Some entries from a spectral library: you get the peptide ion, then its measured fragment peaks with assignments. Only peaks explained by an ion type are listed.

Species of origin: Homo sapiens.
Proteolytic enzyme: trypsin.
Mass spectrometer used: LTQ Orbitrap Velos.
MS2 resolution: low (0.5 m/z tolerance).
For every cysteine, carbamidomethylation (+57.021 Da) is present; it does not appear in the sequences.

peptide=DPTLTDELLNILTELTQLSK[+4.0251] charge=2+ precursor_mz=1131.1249
(479.2,15%) [y4] / (580.3,14%) [y5] / (693.4,14%) [y6] / (822.5,14%) [y7] / (885.4,27%) [b8] / (886.4,15%) [b8 isotope] / (923.5,35%) [y8] / (998.4,43%) [b9] / (1036.6,40%) [y9] / (1112.6,100%) [b10]
(1208.6,26%) [b11-NH3] / (1225.5,40%) [b11] / (1263.6,57%) [y11] / (1264.6,26%) [y11 isotope] / (1338.7,43%) [b12]
Confidence: 0.99

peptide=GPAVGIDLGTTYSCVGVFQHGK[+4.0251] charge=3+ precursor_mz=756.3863
(325.2,4%) [b4] / (327.2,2%) [y3-H2O] / (610.2,4%) [b7] / (620.4,3%) [y5] / (643.3,5%) [y11++] / (772.9,20%) [y14++] / (829.2,12%) [y15++] / (886.6,32%) [y16++] / (944.0,19%) [y17++] / (963.0,11%) [y18-H2O++]
(971.7,100%) [y18++] / (1021.9,15%) [y19++ or b20-H2O++] / (1057.3,6%) [y20++]
Confidence: 0.99

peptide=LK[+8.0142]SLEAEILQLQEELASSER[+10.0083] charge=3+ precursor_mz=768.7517
(314.1,7%) [y2] / (401.1,31%) [y3] / (466.2,8%) [y8++] / (488.2,100%) [y4] / (489.2,15%) [y4 isotope] / (558.3,14%) [b10-H2O++] / (559.2,85%) [y5] / (560.2,15%) [y5 isotope] / (567.3,19%) [b10++] / (579.3,12%) [b5]
(586.3,16%) [y10++] / (632.3,30%) [b6-H2O] / (650.4,33%) [b6 or y11++] / (672.3,49%) [y6] / (673.4,23%) [y6 isotope] / (687.7,17%) [b12++] / (706.7,18%) [y12++] / (751.4,29%) [a7] / (752.6,44%) [b13++] / (801.3,50%) [y7]
(802.4,19%) [y7 isotope] / (817.0,57%) [b14++] / (873.6,49%) [b15++] / (892.4,30%) [b8] / (909.1,64%) [b16++] / (930.4,68%) [y8] / (931.3,25%) [y8 isotope] / (943.6,15%) [b17-H2O++] / (952.8,35%) [b17++] / (996.0,16%) [b18++]
(1005.5,24%) [b9] / (1006.6,14%) [b9 isotope] / (1058.4,36%) [y9] / (1059.4,17%) [y9 isotope] / (1133.5,22%) [b10] / (1134.5,16%) [b10 isotope] / (1171.5,17%) [y10] / (1172.5,12%) [y10 isotope] / (1246.7,13%) [b11] / (1247.7,9%) [b11 isotope]
Confidence: 0.99

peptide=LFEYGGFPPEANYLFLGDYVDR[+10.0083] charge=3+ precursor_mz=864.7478
(553.2,2%) [b4] / (562.3,3%) [y4] / (677.4,9%) [y5] / (678.5,4%) [y5 isotope] / (716.3,6%) [y6-H2O] / (734.3,42%) [y6] / (735.3,17%) [y6 isotope] / (743.1,10%) [b13++] / (800.1,13%) [b14++] / (814.4,28%) [b7]
(815.4,16%) [b7 isotope] / (847.4,30%) [y7] / (890.2,100%) [y15++] / (930.2,45%) [b16++] / (994.5,16%) [y8] / (995.5,9%) [y8 isotope] / (1107.6,5%) [y9] / (1137.6,4%) [b10] / (1598.7,3%) [b14] / (1599.7,3%) [b14 isotope]
Confidence: 0.99